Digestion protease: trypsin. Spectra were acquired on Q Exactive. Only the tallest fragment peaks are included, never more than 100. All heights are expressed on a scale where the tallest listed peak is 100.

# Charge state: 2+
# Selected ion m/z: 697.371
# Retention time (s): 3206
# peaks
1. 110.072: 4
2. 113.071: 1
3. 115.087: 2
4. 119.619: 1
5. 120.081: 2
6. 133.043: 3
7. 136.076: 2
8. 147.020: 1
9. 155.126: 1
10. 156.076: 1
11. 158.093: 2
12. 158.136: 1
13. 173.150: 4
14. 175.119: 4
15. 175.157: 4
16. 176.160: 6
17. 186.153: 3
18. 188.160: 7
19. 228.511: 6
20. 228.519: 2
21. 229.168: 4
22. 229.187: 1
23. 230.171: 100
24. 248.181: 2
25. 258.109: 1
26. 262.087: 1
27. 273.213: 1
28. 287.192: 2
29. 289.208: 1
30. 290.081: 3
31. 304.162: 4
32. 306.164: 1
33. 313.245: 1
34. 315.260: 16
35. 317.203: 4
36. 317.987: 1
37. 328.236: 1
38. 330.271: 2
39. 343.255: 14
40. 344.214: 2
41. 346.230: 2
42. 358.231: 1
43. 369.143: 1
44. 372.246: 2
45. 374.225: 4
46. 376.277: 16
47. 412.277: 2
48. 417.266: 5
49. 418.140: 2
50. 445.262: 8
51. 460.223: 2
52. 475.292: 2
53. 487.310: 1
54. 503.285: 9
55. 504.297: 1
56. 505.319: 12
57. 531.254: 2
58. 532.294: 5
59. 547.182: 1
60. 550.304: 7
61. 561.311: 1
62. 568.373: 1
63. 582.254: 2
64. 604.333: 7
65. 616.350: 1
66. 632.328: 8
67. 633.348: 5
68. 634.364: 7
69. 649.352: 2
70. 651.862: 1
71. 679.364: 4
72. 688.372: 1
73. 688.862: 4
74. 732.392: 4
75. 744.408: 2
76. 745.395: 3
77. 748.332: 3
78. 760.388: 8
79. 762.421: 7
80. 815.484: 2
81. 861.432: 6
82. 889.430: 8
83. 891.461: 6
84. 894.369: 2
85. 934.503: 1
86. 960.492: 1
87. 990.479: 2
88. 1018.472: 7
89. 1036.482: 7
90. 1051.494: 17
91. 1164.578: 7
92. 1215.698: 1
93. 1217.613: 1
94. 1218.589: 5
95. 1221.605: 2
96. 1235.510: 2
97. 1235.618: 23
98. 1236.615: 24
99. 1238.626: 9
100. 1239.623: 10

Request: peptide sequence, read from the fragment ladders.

The precursor at m/z 697.371, charge 2+, has a neutral mass of 1392.727 Da.

For the y series, read from the C-terminus and start from water plus a proton (19.018):
y1 376.277: +357.259 = K(+229.16)
y2 505.319: +129.042 = E
y3 634.364: +129.045 = E
y4 762.421: +128.057 = Q
y5 891.461: +129.040 = E
y6 1051.494: +160.033 = C(+57.02)
Step from the final y ion to the whole peptide (MH+): 342.24 = L/I with the terminal +229.16

b ions read from the N-terminal end; the starting point is a proton (1.007):
b1 343.255: +342.248 = L/I with the terminal +229.16
b2 503.285: +160.030 = C(+57.02)
b3 632.328: +129.043 = E
b4 760.388: +128.060 = Q
b5 889.430: +129.042 = E
b6 1018.472: +129.042 = E
The whole peptide (MH+ - H2O) lies 357.25 above the last b ion, matching K(+229.16)

Sequence matched: [TMT6plex]-IC[Carbamidomethyl]EQEEK[TMT6plex] (theoretical mass 1392.732 Da). Caveat: nothing in these steps tells L from I.

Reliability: 99%
Assigned peaks:
- immonium C(cam), 133.043
- intact tag, 230.171
- a1, 315.260
- b1, 343.255
- y1, 376.277
- int. C[Carbamidomethyl]EQ, 418.140
- a2, 475.292
- y2-H2O, 487.310
- b2, 503.285
- y2, 505.319
- int. C[Carbamidomethyl]EQE, 547.182
- a3, 604.333
- y3-H2O, 616.350
- b3, 632.328
- y3, 634.364
- precursor-H2O^2+, 688.372
- precursor-NH3^2+, 688.862
- a4, 732.392
- y4-H2O, 744.408
- y4-NH3, 745.395
- b4, 760.388
- y4, 762.421
- a5, 861.432
- b5, 889.430
- y5, 891.461
- a6, 990.479
- b6, 1018.472
- y6, 1051.494